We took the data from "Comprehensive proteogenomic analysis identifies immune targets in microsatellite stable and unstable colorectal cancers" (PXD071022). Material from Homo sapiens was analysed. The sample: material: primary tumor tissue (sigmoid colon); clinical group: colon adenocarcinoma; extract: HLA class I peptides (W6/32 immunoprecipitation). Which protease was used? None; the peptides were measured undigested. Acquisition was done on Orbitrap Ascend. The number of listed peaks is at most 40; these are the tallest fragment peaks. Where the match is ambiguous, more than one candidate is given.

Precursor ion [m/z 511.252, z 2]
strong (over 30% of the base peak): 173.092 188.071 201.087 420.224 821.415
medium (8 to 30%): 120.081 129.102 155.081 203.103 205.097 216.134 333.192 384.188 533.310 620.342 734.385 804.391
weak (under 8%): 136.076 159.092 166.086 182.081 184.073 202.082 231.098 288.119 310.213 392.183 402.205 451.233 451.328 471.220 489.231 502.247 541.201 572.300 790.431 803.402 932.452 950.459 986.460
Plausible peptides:
1) AESNSISKW - 99%
PTMs: none
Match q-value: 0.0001
Protein's organism: Homo sapiens
Order not shown by the fragments: none
Fragment assignments: y7 = 821.415; a2 = 173.092; y3 = 420.224; b2 = 201.087; internal SK = 216.134; y5 = 620.342; y6 = 734.385; y2 = 333.192; y1 = 205.097; y4 = 533.310; y7-NH3 = 804.391; y7-H2O = 803.402; y7-H2O++ = 402.205; prec-H2O++ = 502.247; imm. W = 159.092; b3 = 288.119; y8 = 950.459; y8-H2O = 932.452; internal SN = 202.082; internal SN-H2O = 184.073